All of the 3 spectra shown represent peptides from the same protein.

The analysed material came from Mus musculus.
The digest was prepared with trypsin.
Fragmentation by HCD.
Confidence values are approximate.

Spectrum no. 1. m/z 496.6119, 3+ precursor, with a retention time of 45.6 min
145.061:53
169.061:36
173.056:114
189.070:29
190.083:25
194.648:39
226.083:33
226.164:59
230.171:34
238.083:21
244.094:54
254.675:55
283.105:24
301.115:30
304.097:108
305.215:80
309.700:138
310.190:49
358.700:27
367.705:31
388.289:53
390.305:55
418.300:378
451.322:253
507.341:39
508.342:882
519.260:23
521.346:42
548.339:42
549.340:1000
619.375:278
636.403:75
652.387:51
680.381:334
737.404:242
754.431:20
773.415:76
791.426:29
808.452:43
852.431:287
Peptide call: (+304.21)-LMMGDQGK(+304.21)
Match confidence: very high, 99%
Identified fragments: 549.340 b2 | 508.342 y2 | 418.300 b1 | 680.381 b3 | 852.431 b5 | 619.375 y3-NH3 | 451.322 y1 | 737.404 b4 | 173.056 internal GD | 304.097 internal MGD | 305.215 cleaved tag | 636.403 y3 | 226.164 y1++ | 254.675 y2++ | 390.305 a1 | 244.094 internal DQ | 145.061 internal GD-CO | 652.387 a3 | 310.190 y3-NH3++ | 808.452 y5 | 521.346 a2 | 367.705 y4-NH3++ | 301.115 internal GDQ | 791.426 y5-NH3 | 189.070 internal MG

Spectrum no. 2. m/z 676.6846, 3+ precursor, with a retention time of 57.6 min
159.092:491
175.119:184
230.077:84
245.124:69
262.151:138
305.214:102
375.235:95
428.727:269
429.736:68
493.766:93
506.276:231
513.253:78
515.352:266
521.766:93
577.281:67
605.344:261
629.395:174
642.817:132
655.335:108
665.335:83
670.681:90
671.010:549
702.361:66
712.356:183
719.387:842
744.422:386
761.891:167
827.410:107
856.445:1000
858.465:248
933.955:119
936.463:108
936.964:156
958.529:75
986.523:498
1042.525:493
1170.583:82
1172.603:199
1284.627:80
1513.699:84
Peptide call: (+304.21)-PLNDNQWHNVMISR
Match confidence: very high, 99%
Identified fragments: 856.445 y7 | 719.387 y6 | 671.010 precursor-NH3+++ | 986.523 b6 | 1042.525 y8 | 159.092 imm. W | 744.422 b4 | 428.727 y7++ | 515.352 b2 | 605.344 y5 | 858.465 b5 | 506.276 y4 | 1172.603 b7 | 175.119 y1 | 712.356 b9++ | 629.395 b3 | 761.891 b10++ | 262.151 y2 | 642.817 y10++ | 655.335 b8++ | 827.410 b11++ | 305.214 cleaved tag | 375.235 y3 | 521.766 y8++ | 670.681 precursor-H2O+++ | 1513.699 y12 | 230.077 internal ND | 1170.583 y9 | 1284.627 y10 | 513.253 y8-NH3++ | 958.529 a6 | 245.124 y2-NH3 | 577.281 y9-NH3++ | 702.361 y6-NH3

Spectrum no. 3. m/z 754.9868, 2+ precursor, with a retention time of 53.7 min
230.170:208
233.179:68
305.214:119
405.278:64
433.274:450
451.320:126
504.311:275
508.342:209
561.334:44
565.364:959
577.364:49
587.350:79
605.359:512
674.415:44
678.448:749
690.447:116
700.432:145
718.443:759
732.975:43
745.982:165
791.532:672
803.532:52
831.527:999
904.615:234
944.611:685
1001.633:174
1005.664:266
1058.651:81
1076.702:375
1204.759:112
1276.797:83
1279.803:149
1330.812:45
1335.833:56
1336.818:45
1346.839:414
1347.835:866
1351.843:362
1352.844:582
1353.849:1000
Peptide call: (+304.21)-QATIIIGGK(+304.21)
Match confidence: very high, 99%
Identified fragments: 831.527 b5 | 565.364 y3 | 718.443 b4 | 678.448 y4 | 944.611 b6 | 791.532 y5 | 605.359 b3 | 433.274 b1 | 1076.702 y8 | 504.311 b2 | 1005.664 y7 | 904.615 y6 | 508.342 y2 | 1001.633 b7 | 745.982 precursor-H2O++ | 700.432 b4-H2O | 451.320 y1 | 305.214 cleaved tag | 690.447 a4 | 1058.651 b8 | 587.350 b3-H2O | 405.278 a1 | 803.532 a5 | 577.364 a3

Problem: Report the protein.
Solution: Neurexin-1 (Nrxn1, Q9CS84).